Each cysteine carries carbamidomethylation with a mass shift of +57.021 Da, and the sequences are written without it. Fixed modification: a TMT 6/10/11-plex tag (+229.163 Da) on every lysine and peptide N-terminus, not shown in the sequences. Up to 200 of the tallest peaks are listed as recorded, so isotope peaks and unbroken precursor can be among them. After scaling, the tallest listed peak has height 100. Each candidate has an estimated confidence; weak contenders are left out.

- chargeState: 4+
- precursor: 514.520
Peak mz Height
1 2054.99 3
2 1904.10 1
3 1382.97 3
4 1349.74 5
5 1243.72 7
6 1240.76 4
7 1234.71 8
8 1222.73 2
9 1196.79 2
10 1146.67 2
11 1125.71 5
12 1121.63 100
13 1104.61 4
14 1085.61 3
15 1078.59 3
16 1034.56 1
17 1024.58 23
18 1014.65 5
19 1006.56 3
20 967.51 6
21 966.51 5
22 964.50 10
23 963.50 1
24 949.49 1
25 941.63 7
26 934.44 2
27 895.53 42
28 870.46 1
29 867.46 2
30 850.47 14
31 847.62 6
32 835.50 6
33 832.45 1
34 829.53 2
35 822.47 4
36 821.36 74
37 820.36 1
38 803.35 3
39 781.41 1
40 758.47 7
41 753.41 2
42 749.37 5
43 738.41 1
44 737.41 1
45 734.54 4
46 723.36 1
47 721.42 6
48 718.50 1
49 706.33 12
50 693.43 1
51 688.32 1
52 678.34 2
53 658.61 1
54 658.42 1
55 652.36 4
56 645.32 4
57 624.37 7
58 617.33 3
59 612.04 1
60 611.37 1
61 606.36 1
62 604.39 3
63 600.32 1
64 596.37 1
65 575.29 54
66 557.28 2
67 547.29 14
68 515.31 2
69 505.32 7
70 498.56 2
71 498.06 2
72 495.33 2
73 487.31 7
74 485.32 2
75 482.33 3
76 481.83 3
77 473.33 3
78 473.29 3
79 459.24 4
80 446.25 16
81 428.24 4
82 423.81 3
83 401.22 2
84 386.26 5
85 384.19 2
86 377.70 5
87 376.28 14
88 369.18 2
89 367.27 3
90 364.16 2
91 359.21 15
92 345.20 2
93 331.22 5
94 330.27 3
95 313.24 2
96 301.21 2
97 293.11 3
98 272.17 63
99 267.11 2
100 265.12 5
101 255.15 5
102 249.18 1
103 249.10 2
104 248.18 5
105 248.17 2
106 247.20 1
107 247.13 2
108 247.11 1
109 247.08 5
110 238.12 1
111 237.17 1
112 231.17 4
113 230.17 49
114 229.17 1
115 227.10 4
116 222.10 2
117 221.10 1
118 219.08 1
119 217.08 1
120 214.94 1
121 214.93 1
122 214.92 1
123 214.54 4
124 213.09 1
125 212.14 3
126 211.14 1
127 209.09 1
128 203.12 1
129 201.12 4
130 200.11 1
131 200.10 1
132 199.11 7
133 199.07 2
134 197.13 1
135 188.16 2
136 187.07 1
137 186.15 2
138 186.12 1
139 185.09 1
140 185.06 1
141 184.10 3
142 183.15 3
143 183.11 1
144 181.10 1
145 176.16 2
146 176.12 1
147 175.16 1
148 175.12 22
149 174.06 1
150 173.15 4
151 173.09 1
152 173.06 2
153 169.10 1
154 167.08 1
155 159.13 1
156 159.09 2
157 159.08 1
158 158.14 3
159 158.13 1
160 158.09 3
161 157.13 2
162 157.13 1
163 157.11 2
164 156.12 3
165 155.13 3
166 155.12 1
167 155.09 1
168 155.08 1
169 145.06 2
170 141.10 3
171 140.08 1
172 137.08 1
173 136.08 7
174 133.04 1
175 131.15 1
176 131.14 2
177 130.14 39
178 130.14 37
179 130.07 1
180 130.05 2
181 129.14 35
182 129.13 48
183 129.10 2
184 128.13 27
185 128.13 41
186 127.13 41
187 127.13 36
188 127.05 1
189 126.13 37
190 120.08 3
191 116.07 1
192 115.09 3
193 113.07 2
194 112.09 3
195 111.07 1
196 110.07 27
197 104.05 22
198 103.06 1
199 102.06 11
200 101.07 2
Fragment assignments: 1121.63 (y7), 821.36 (b5), 272.17 (y2), 575.29 (b3), 230.17 (cleaved tag), 129.13 (tag reporter), 895.53 (y5), 128.13 (tag reporter), 127.13 (tag reporter), 130.14 (tag reporter), 126.13 (tag reporter), 130.14 (tag reporter), 127.13 (tag reporter), 129.14 (tag reporter), 128.13 (tag reporter), 110.07 (immonium H), 1024.58 (y6), 175.12 (y1), 104.05 (immonium M), 446.25 (b2), 359.21 (b1), 850.47 (PEHKE internal), 547.29 (a3), 706.33 (b4), 102.06 (immonium E), 1234.71 (y8), 624.37 (EHK internal), 199.11 (PE-CO internal), 487.31 (KE internal), 758.47 (y4), 721.42 (PEHK internal), 331.22 (a1), 255.15 (y2-NH3), 1349.74 (y9), 247.08 (MD internal), 227.10 (PE internal), 1104.61 (y7-NH3), 231.17 (cleaved tag M+1), 428.24 (b2-H2O), 112.09 (immonium R-NH3), 158.09 (y1-NH3), 183.15 (LP-CO internal), 803.35 (b5-H2O), 1006.56 (y6-H2O), 934.44 (b6), 267.11 (EH internal), 249.10 (EH-H2O internal), 678.34 (a4), 384.19 (y3-NH3), 495.33 (HK internal), 364.16 (PEH internal), 199.07 (SE-H2O internal), 131.14 (tag reporter), 401.22 (y3), 157.11 (y1-H2O), 557.28 (b3-H2O), 753.41 (EHKE internal), 217.08 (SE internal), 606.36 (EHK-H2O internal), 176.12 (y1 M+1), 209.09 (PE-H2O internal), 219.08 (MD-CO internal), 131.15 (tag reporter), 200.11 (PE-CO internal M+1), 103.06 (immonium E M+1), 688.32 (b4-H2O), 111.07 (immonium H M+1), 211.14 (LP internal)
Proposed sequence: ESEMDLPEHKEPR - very high, 99%
Modifications: only the fixed ones; Formula: C82[13C]8H145N21[15N]2O29S; Bond coverage: 12 of 12; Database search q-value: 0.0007; Taxon: Homo sapiens; Neutral mass: 2054.051 Da; Residues the ladder does not order: none

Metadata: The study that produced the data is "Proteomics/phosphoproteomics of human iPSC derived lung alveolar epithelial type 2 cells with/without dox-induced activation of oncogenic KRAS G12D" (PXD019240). The sample comes from Homo sapiens. Sample details: strain: iPSC line with NKX2-1 GFP and SFTPC tdTomato reporters; material: iPSC-derived alveolar epithelial type 2 cells; genotype: doxycycline-inducible KRAS G12D in AAVS1; extract: whole proteome; tmt mix: doxycycline vs vehicle. Enzyme used for proteolysis: trypsin. Which instrument? Q Exactive HF-X. Peaks come from MaxQuant's processed lists, in which most multiply charged fragments are given as 1+.